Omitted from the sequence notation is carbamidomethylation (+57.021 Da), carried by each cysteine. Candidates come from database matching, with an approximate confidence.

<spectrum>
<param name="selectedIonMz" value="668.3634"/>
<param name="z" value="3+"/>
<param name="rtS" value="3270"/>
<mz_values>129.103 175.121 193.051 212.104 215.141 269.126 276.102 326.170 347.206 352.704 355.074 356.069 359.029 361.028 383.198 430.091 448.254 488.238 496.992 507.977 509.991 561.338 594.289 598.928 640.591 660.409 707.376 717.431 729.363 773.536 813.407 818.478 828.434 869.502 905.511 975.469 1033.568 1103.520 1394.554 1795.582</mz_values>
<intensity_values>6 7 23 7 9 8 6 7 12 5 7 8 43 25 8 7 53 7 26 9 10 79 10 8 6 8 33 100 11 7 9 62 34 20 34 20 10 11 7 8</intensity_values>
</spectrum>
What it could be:
1. QLTGPNLVM(ox)QSTGVLTATR, confident
Chemical formula: C84H147N25O29S
Calculated monoisotopic mass: 2002.0517 Da
Precursor mass error: +8.3 ppm
Share of listed intensity explained: 59%
Source protein: Protein EVI2A (EVI2A, P22794)
Location: 201-219
Taxon: Homo sapiens
Precursor neutral mass: 2002.068 Da
Order not fixed by the main ion series: Q1-M9, A17-T18
Ions assigned:
175.121	y1
212.104	int PN
215.141	int LT
269.126	int GPN
276.102	int M(ox)Q
326.170	b3-NH3
347.206	y3
383.198	b4-NH3
448.254	y4
561.338	y5
594.289	b6-NH3
660.409	y6
707.376	b7-NH3
717.431	y7
818.478	y8
905.511	y9
1033.568	y10

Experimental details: Material from Homo sapiens was analysed. Peptides were produced with trypsin as the protease. Peptides were fragmented with HCD.